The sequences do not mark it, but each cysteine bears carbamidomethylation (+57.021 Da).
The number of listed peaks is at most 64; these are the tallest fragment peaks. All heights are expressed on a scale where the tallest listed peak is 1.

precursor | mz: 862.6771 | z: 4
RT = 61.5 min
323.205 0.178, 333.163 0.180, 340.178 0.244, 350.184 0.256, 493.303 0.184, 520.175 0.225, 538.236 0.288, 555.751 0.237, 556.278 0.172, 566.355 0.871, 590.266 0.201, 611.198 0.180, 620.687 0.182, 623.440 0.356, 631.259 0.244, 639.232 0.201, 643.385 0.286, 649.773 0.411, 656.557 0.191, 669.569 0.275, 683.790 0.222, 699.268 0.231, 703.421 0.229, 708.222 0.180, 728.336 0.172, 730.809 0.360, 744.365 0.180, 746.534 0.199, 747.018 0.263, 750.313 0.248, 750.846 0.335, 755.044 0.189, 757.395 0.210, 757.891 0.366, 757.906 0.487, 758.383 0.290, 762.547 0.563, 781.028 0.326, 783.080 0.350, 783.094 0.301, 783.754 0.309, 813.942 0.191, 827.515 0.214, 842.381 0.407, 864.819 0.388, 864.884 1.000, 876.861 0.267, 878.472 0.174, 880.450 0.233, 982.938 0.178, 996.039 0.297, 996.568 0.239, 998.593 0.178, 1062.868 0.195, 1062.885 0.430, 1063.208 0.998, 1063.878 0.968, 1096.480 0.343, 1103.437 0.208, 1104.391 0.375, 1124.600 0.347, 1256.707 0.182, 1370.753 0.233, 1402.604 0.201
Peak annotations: y5 566.36 | y11 1256.71 | y13 +GG 1370.75 | y21(2+) 1124.60 | y31(3+) 1062.89 | b6 520.18 | b9 +KPP 842.38 | b11 +TC 1103.44 | b19(2+) 982.94 | b22(2+) +LGG 1096.48 | b7-NH3 631.26
ID: TCGGGSKPPTCPPCPAPELLGGPSVFLFPPKPK
Estimated probability: 60%
Runners-up: other, probability 40%
Precursor neutral mass: 3446.679 Da

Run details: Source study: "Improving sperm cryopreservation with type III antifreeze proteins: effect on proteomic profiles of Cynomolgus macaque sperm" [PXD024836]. Sample conditions: organism: Macaca fascicularis; material: sperm. The peptides come from proteins digested with trypsin. What were the spectra measured on? timsTOF Pro.